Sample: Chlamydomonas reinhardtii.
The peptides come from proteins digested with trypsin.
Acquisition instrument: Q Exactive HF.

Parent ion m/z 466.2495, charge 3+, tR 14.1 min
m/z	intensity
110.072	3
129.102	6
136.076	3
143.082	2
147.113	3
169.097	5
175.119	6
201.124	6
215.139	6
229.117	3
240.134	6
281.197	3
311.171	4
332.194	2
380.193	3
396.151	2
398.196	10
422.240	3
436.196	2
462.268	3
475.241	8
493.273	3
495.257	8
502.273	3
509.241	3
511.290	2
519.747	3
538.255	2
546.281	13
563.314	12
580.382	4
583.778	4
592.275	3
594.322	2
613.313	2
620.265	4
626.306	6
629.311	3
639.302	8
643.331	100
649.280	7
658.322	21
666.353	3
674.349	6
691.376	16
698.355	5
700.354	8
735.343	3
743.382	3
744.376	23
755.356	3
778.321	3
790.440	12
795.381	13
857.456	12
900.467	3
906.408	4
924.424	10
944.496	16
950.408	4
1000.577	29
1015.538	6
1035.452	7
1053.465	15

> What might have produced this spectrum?
AAPAAASLTPAHYR (0.99)

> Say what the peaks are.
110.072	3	Imm-H
129.102	6	unknown
136.076	3	Imm-Y
143.082	2	b2
147.113	3	unknown
169.097	5	int AP
175.119	6	y1
201.124	6	int SL
215.139	6	int LT
229.117	3	unknown
240.134	6	b3
281.197	3	unknown
311.171	4	b4
332.194	2	unknown
380.193	3	unknown
396.151	2	unknown
398.196	10	unknown
422.240	3	unknown
436.196	2	unknown
462.268	3	unknown
475.241	8	y3
493.273	3	unknown
495.257	8	unknown
502.273	3	unknown
509.241	3	unknown
511.290	2	int PAAASL
519.747	3	unknown
538.255	2	unknown
546.281	13	y4
563.314	12	unknown
580.382	4	unknown
583.778	4	unknown
592.275	3	unknown
594.322	2	unknown
613.313	2	unknown
620.265	4	unknown
626.306	6	y5-NH3
629.311	3	unknown
639.302	8	unknown
643.331	100	y5
649.280	7	unknown
658.322	21	unknown
666.353	3	unknown
674.349	6	unknown
691.376	16	unknown
698.355	5	unknown
700.354	8	unknown
735.343	3	unknown
743.382	3	unknown
744.376	23	y6
755.356	3	unknown
778.321	3	unknown
790.440	12	unknown
795.381	13	unknown
857.456	12	y7
900.467	3	unknown
906.408	4	unknown
924.424	10	unknown
944.496	16	y8
950.408	4	unknown
1000.577	29	unknown
1015.538	6	y9
1035.452	7	unknown
1053.465	15	unknown
Probably mixed in: VELEEHYYNAK (3+, m/z 465.56): y1 147.113, b2 229.117, y3 332.194, y4 495.257, y5 658.322, y6 795.381, y7 924.424, y8 1053.465